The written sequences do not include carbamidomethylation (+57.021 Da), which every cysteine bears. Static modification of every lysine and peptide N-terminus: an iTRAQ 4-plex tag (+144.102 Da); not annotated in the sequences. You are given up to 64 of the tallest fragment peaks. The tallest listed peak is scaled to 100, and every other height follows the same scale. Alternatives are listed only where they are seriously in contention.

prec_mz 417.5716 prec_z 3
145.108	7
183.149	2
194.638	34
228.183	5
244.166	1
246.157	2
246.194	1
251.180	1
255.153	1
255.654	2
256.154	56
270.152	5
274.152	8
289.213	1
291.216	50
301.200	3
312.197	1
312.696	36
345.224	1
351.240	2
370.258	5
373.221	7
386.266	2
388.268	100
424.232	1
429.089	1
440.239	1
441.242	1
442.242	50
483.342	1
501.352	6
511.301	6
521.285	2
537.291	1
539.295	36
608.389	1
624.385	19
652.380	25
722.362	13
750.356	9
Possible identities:
1. EVS[+79.9663]PLLPK, 99%
Modifications: phosphorylation on S3
Formula: C49[13C]6H96N11[15N]2O17P
Theoretical neutral mass: 1249.6927 Da
Error: +0.2 ppm
Explained intensity: 70%
Bonds covered: 5 of 7
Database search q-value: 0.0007
Protein's organism: Homo sapiens
Neutral mass: 1249.693 Da
Explained peaks: 145.108 is whole tag, 194.638 is y2^2, 246.157 is a1, 251.180 is y3^2, 274.152 is b1, 291.216 is y1, 345.224 is a2, 370.258 is y2-H2O, 373.221 is b2, 388.268 is y2, 442.242 is b3-H3PO4, 483.342 is y3-H2O, 501.352 is y3, 539.295 is b4-H3PO4, 652.380 is b5-H3PO4, 722.362 is a5, 750.356 is b5

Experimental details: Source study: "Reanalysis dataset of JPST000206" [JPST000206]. Origin (species): Homo sapiens. Sample details: strain: HCT116; material: cells; extract: IMAC phosphopeptide enrichment; itraq mix: metastatic clone (116, 117) and non-metastatic parent clone (114, 115). Protein digestion was performed with trypsin. Acquisition instrument: LTQ Orbitrap Velos.